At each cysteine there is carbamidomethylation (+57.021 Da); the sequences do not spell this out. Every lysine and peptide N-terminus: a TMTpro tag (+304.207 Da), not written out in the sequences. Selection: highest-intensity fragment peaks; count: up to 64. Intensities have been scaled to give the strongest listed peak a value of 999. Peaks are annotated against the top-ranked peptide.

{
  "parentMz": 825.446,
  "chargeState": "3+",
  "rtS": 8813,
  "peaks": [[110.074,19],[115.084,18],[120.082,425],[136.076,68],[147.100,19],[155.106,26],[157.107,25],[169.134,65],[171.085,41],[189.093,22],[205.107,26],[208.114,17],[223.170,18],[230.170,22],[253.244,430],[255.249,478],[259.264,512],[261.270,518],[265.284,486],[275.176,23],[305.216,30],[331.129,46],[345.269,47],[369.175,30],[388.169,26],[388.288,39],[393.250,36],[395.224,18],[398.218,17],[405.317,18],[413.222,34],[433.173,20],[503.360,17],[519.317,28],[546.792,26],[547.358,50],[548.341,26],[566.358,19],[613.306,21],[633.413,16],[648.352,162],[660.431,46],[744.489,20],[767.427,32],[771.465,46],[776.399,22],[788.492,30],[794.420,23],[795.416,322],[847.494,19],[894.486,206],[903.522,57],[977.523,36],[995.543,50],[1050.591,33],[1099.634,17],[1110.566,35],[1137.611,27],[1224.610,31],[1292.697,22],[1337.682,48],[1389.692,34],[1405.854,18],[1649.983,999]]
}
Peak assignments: no assignments
ID: none found

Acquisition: This sample is of Cricetulus griseus origin. Sample conditions: run type: fraction series; strain: CHO-K1 GS; material: cells; extract: tryptic peptides, high pH reversed-phase fraction; fraction: fraction 3. Digest: trypsin. These spectra were measured on timsTOF Pro.